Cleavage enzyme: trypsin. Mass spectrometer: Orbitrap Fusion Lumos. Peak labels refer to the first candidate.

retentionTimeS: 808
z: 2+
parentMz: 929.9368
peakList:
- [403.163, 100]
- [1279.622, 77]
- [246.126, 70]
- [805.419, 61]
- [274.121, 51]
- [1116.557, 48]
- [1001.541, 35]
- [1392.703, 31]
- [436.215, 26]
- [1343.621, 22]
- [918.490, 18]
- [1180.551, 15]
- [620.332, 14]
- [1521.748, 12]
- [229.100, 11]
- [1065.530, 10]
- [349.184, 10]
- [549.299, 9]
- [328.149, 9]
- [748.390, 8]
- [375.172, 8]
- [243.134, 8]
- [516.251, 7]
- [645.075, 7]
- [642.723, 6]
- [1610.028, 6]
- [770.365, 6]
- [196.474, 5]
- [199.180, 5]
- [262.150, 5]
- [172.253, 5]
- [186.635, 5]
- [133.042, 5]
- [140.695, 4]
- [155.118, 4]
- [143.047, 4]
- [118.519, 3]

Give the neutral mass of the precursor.
A neutral mass of 1857.859 Da follows from (m/z − 1.00728) × 2.

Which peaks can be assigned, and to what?
y2 +SR = 262.15 | y3 +S = 349.18 | y4 +S = 436.22 | y5 +I = 549.30 | y6 +A = 620.33 | y7 +Q = 748.39 | y8 +G = 805.42 | y9 +I = 918.49 | y10 +M(ox) = 1065.53 | y11 +D = 1180.55 | y12 +Y = 1343.62 | b2 +C(cam)L = 274.12 | b3 +E = 403.16 | b4 +I = 516.25 | y11-CH4SO = 1116.56 | y12-CH4SO = 1279.62 | y13-CH4SO = 1392.70 | y14-CH4SO = 1521.75 | a1 = 133.04 | a2 = 246.13 | a3 = 375.17 | internal-LE = 243.13

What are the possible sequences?
1. C(cam)LEIYDM(ox)IGQAISSSR - almost certain